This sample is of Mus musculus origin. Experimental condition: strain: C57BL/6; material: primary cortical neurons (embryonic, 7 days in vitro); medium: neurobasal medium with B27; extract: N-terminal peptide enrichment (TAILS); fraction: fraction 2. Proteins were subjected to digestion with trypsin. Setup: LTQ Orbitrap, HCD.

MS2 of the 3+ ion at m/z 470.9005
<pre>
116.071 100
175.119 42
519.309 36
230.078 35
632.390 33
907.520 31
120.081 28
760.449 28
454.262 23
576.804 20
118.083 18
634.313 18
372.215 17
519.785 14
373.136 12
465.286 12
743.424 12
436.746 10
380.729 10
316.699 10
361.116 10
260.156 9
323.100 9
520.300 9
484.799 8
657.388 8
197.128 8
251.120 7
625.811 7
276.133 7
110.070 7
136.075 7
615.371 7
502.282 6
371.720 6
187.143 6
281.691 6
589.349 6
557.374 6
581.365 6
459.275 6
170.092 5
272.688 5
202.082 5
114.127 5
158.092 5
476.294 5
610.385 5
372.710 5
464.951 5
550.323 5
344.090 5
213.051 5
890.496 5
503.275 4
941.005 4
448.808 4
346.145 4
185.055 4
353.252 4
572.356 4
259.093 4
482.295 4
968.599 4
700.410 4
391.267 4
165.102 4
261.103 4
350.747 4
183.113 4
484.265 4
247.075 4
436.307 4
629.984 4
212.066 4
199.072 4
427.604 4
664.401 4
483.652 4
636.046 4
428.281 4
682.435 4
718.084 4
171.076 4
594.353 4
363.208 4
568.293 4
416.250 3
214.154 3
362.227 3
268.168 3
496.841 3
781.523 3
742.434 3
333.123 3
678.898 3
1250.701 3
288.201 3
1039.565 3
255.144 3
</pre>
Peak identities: a1 = 116.071, F immonium = 120.081, y1-NH3 = 158.092, y1 = 175.119, int. DN-CO = 202.082, int. GK(+28.03) = 214.154, int. DN = 230.078, b2 = 259.093, y4 2+ = 260.156, int. FQ = 276.133, y5 2+ = 316.699, int. DNM = 361.116, y6-NH3 2+ = 372.215, b3 = 373.136, y6 2+ = 380.729, y7 2+ = 454.262, y4-NH3 = 502.282, y4 = 519.309, y8 2+ = 519.785, y9-NH3 2+ = 568.293, y9 2+ = 576.804, y5-NH3 = 615.371, y10-NH3 2+ = 625.811, y5 = 632.390, y10 2+ = 634.313, y6-NH3 = 743.424, y6 = 760.449, y7-NH3 = 890.496, y7 = 907.520
Best match: (+28.03)-DDNMFQIGK(+28.03)MR
Confidence: strong
Modified residues: dimethylation on the N-terminus and dimethylation on K9
Calculated monoisotopic mass: 1409.6795 Da
Bond coverage: 8 of 10
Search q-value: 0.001
Source protein: Activated RNA polymerase II transcriptional coactivator p15 (Sub1, P11031)
Residues: 60-70
Neutral mass: 1409.680 Da
Order not fixed by the main ion series: G8-M10